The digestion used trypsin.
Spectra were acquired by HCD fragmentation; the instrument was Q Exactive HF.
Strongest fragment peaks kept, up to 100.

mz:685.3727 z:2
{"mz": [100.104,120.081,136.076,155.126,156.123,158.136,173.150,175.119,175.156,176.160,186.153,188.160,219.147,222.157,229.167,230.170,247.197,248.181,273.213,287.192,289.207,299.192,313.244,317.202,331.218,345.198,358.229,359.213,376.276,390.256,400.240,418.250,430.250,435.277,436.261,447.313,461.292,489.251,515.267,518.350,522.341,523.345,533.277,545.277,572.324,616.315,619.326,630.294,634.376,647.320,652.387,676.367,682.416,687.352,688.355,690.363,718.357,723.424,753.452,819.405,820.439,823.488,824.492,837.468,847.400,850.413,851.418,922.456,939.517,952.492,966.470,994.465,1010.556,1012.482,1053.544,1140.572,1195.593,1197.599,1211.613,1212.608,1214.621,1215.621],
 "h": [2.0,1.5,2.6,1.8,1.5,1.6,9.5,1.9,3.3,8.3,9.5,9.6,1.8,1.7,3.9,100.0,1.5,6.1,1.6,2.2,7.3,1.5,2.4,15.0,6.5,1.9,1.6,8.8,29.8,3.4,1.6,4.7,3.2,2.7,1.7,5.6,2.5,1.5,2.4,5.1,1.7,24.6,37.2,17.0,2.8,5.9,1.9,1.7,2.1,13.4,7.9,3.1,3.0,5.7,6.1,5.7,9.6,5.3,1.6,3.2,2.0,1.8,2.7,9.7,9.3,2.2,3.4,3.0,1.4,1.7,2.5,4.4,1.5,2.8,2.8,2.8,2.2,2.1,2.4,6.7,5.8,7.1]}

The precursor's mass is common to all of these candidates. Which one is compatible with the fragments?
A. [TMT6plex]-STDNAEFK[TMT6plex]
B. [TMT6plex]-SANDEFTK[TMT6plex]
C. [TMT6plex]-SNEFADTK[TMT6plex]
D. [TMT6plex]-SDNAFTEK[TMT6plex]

[TMT6plex]-STDNAEFK[TMT6plex], choice A. b and y ions matched to peaks: 14 for A, 4 for B, 4 for C and 4 for D.

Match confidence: confident, 99%
Peak identities:
y_1	376.276
y_2	523.345
y_3	652.387
y_4	723.424
y_5	837.468
y_6	952.492
y_7	1053.544
b_1	317.202
b_2	418.250
b_3	533.277
b_4	647.320
b_5	718.357
b_6	847.400
b_7	994.465
y_3-H2O	634.376
y_5-NH3	820.439
b_2-H2O	400.240
b_3-H2O	515.267
b_4-NH3	630.294
a_1	289.207
a_2	390.256
a_4	619.326
a_5	690.363
a_6	819.405
a_7	966.470
precursor-H2O 2+	676.367
F immonium	120.081
intact tag	230.170